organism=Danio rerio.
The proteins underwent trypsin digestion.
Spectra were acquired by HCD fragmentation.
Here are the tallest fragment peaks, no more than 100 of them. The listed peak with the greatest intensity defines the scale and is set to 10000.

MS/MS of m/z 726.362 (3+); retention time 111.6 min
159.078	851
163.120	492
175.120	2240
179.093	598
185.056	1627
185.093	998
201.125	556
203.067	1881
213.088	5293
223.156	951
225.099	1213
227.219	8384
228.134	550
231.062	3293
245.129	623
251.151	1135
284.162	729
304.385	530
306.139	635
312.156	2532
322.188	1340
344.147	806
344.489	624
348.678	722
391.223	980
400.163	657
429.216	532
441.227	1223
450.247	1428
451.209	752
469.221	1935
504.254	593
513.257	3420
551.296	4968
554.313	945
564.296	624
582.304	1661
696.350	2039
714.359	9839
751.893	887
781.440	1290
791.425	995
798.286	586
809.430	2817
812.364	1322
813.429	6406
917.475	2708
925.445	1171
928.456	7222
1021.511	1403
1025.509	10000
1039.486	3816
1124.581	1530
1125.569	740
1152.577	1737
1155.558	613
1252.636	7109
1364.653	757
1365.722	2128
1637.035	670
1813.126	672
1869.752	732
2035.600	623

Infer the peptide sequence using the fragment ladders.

At charge 3+, a precursor m/z of 726.362 gives a neutral mass of 2176.064 Da.

y series | from C-terminus | start H2O + H+ (19.018):
y1 175.120: +156.102 = R
y2 322.188: +147.068 = F
y3 450.247: +128.059 = Q
y4 551.296: +101.049 = T
y5 714.359: +163.063 = Y
y6 813.429: +99.070 = V
y7 928.456: +115.027 = D
y8 1025.509: +97.053 = P
y 1252.636: +227.127 = a gap, perhaps A + R, or L/I + N, or Q + V
y 1365.722: +113.086 = L/I
Spacing between the final y ion and MH+: 811.35 = unidentified residues

With a proton (1.007) as the starting point, the b ladder from the N-terminus reads:
b2 231.062: +230.055 = maybe D + D
b3 344.147: +113.085 = L/I
b 812.364: +468.217 = unidentified residues
b 925.445: +113.081 = L/I
b 1039.486: +114.041 = maybe N, or G + G
b 1152.577: +113.091 = L/I
b 1364.653: +212.076 = a gap, perhaps D + P

That gives <230.055>L<468.217>L<114.041>LPDVYTQFR; these steps do not settle the rest. L stands for leucine or isoleucine, which have the same mass.

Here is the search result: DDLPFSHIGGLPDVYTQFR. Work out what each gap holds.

Gap 230.055 -> DD (230.054)
Gap 468.217 -> PFSH (468.212)
Gap 114.041 -> GG (114.043)
The peptide's calculated mass is 2176.059 Da.

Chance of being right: 0.99
Fragment assignments:
175.120  y1
322.188  y2
450.247  y3
551.296  y4
714.359  y5
813.429  y6
928.456  y7
1025.509  y8
513.257  y8^2+
1252.636  y11
1365.722  y12
751.893  y13^2+
917.475  y16^2+
231.062  b2
344.147  b3
812.364  b7
925.445  b8
1039.486  b10
1152.577  b11
1364.653  b13
696.350  y5-H2O
348.678  y5-H2O^2+
504.254  y8-H2O^2+
203.067  a2
1124.581  a11
185.093  PD-CO internal
213.088  PD internal
223.156  HI-CO internal
225.099  SH internal
228.134  IGG internal
245.129  PF internal
251.151  HI internal
312.156  PDV internal
469.221  PFSH internal
582.304  PFSHI internal